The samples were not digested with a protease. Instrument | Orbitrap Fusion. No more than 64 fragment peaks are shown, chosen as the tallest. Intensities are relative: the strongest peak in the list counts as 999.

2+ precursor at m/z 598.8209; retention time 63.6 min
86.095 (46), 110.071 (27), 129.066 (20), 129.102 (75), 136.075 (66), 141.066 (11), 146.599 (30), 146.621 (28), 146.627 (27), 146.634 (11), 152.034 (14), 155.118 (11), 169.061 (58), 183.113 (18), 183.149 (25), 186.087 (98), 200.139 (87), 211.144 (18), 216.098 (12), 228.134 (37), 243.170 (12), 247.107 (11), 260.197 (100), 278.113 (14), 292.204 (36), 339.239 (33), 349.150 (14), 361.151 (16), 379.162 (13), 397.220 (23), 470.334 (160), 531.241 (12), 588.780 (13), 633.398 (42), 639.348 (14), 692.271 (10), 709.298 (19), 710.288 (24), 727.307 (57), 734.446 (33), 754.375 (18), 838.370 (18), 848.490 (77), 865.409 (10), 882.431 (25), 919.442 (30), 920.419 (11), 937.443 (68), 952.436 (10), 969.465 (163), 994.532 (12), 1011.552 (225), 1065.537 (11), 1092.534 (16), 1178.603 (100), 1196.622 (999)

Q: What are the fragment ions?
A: imm. L/I at 86.095; imm. Y at 136.075; b2-NH3 at 169.061; b2 at 186.087; y2-NH3 at 243.170; y2 at 260.197; internal PIK at 339.239; b3 at 349.150; internal YNT-H2O at 361.151; internal YNT at 379.162; y4 at 470.334; y5 at 633.398; b6-H2O at 709.298; b6 at 727.307; y6 at 734.446; y7 at 848.490; b8-NH3 at 920.419; b8 at 937.443; y8-NH3 at 994.532; y8 at 1011.552; b9 at 1065.537

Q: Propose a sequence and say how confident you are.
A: GQYNTYPIKL
Est. probability: 0.99
Likely co-fragmented peptide: NLSQDLEHQL/2 at m/z 598.80, with b2 at 228.134; y3 at 397.220; y5 at 639.348; y6 at 754.375; y7 at 882.431; y8 at 969.465